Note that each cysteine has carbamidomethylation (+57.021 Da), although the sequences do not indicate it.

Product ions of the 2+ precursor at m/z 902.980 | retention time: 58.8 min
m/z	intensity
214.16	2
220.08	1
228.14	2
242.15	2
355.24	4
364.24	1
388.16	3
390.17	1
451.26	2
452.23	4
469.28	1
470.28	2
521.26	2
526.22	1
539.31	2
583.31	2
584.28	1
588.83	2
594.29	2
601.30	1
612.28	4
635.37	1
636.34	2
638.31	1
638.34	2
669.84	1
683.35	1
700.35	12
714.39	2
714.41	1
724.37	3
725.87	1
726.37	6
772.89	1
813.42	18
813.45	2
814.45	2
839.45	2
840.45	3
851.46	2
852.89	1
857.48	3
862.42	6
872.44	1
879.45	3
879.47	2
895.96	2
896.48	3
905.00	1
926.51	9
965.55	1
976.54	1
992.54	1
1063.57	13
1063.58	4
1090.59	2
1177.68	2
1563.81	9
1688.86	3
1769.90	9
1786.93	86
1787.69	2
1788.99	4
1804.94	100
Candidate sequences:
1. QLLNCLHIITFYNR (firm)
PTMs: only the fixed ones
Theoretical neutral mass: 1803.9454 Da
Share of listed intensity explained: 27%
Bonds covered: 9 of 13
Order not shown by the fragments: Q1-L2, T10-F11, Y12-R14
Peak labels: 214.16 [a2], 242.15 [b2], 355.24 [b3], 388.16 [int(LNC)], 451.26 [b4-H2O], 452.23 [y3], 469.28 [b4], 588.83 [y9^2], 612.28 [b5-NH3], 700.35 [y5], 724.37 [b6-H2O], 725.87 [y11^2], 813.42 [y6], 851.46 [a7], 862.42 [b7-NH3], 879.45 [b7], 926.51 [y7], 992.54 [b8], 1063.57 [y8], 1563.81 [y12]

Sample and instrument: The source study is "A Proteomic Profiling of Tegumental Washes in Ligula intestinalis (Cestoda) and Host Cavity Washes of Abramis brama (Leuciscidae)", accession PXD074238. Recorded for this sample: extract: PBS wash with protease inhibitors. Protease: trypsin. Mass spectrometer: timsTOF Pro.